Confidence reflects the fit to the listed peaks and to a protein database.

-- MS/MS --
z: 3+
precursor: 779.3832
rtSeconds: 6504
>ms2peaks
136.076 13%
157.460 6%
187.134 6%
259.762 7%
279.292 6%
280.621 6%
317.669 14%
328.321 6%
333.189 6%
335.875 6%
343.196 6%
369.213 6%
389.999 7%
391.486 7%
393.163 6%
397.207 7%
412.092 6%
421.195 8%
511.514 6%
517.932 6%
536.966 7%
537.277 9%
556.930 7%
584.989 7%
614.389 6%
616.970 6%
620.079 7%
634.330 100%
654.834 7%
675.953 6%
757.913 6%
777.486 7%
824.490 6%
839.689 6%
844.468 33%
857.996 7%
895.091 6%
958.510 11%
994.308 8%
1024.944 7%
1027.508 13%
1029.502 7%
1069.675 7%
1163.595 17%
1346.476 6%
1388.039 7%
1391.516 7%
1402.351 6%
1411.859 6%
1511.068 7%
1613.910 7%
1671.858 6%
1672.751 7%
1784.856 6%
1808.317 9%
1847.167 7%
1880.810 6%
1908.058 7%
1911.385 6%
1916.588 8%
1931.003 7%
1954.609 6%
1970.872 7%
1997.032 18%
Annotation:
333.19 → y3
537.28 → y5
634.33 → y6
317.67 → y6^2
844.47 → y8
958.51 → y9
1029.50 → b10
343.20 → TAVA internal
136.08 → imm. Y
Best match: WNAGETVTAVAYDNPIPGFGTR
Reliability: 0.90
Calculated mass: 2335.1233 Da
Precursor error: +1.9 ppm
Backbone bonds with an ion: 6 of 21
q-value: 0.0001
Measured neutral mass: 2335.128 Da

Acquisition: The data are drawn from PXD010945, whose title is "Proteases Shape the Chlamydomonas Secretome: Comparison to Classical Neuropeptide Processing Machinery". The sample under study is from Chlamydomonas reinhardtii. Conditions of this sample: material: soluble secretome of mating gametes; extract: SDS-PAGE gel slice, tryptic digest. Proteolytic enzyme: trypsin. The instrument was Orbitrap Fusion.